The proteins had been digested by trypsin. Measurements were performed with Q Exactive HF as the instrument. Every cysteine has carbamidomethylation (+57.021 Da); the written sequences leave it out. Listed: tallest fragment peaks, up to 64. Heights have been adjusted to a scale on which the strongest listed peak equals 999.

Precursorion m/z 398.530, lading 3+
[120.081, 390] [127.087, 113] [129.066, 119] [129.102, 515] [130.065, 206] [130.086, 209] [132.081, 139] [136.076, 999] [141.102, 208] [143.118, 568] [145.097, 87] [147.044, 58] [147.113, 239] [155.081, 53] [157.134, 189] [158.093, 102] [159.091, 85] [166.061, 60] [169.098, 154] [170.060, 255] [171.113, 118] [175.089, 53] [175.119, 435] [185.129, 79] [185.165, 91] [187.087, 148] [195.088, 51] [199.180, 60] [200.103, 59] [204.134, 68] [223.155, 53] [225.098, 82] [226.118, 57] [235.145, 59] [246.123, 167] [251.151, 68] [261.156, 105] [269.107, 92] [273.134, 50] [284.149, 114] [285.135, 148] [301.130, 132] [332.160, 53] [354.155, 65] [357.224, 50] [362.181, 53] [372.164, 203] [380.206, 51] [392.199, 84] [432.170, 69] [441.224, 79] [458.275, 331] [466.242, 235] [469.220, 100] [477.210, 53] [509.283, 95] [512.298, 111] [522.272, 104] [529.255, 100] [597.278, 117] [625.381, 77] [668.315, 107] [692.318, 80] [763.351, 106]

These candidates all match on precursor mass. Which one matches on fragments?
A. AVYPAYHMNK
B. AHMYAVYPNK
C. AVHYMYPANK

Answer: A

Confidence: 99%
Fragment annotation: 147.113 -> y1+, 261.156 -> y2+, 392.199 -> y3+, 529.255 -> y4+, 692.318 -> y5+, 763.351 -> y6+, 171.113 -> b2+, 129.102 -> y1-H2O+, 130.086 -> y1-NH3+, 143.118 -> a2+, 332.160 -> int. YPA, 372.164 -> int. AYH, 432.170 -> int. YHM, 469.220 -> int. PAYH, 136.076 -> Imm-Y